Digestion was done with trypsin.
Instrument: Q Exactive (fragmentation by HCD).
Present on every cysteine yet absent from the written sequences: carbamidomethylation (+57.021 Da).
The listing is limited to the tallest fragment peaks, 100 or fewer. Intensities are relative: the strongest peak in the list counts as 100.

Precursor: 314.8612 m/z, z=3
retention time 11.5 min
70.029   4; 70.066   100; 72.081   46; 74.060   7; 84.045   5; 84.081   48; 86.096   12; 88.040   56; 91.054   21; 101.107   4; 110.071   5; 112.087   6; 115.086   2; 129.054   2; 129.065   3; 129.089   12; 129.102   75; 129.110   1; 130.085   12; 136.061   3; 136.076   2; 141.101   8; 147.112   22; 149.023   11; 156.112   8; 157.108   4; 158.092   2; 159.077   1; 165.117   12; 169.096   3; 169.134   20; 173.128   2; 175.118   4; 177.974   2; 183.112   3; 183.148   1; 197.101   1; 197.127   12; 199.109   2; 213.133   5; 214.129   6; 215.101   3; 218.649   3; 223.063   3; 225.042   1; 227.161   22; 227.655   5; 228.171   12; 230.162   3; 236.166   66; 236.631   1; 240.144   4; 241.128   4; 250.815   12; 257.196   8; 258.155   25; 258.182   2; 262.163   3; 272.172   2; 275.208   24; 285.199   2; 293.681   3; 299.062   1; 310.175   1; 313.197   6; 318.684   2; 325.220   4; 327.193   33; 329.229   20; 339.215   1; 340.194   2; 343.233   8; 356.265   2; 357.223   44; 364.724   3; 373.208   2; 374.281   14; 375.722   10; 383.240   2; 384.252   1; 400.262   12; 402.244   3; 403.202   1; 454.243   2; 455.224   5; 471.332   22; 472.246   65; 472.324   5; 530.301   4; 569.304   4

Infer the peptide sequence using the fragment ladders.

Precursor m/z 314.8612 at 3+ works out to 941.562 Da neutral mass.

Here is the y series, read from the C-terminus and starting from water plus a proton (19.018):
y1 147.112: +128.094 = K
y2 275.208: +128.096 = K
y3 374.281: +99.073 = V
y4 471.332: +97.051 = P
From the last y ion up to MH+: 471.24 = a gap of unknown composition

Start at 1.007 (a proton) and follow the b series from the N-terminus:
b2 258.155: +257.148 = maybe E + K, or R + T; order not shown
b3 357.223: +99.068 = V
b4 472.246: +115.023 = D
b5 569.304: +97.058 = P
The last b ion falls 355.25 short of MH+ minus water, which corresponds to a gap of unknown composition

Together the steps give <gap 257.148>VDPVKK, with each open stretch written as its mass.

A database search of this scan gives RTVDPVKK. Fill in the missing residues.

257.148: RT, 257.149 by calculation
The peptide's calculated mass is 941.566 Da.

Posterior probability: 99%
Annotation: 147.112 [y1 +K], 74.060 [y1^2], 275.208 [y2 +K], 374.281 [y3 +V], 471.332 [y4 +P], 236.166 [y4^2], 293.681 [y5^2 +D], 258.155 [b2 +RT], 357.223 [b3 +V], 472.246 [b4 +D], 236.631 [b4^2], 569.304 [b5 +P], 129.102 [y1-H2O], 130.085 [y1-NH3], 257.196 [y2-H2O], 258.182 [y2-NH3], 356.265 [y3-H2O], 227.655 [y4-NH3^2], 240.144 [b2-H2O], 241.128 [b2-NH3], 339.215 [b3-H2O], 340.194 [b3-NH3], 454.243 [b4-H2O], 455.224 [b4-NH3], 230.162 [a2], 329.229 [a3], 169.134 [int(PV-CO)], 197.127 [int(PV)], 215.101 [int(VD)], 228.171 [int(VK)], 325.220 [int(PVK)], 70.066 [immonium P], 72.081 [immonium V], 84.081 [immonium K-NH3], 88.040 [immonium D], 101.107 [immonium K], 112.087 [immonium R-NH3]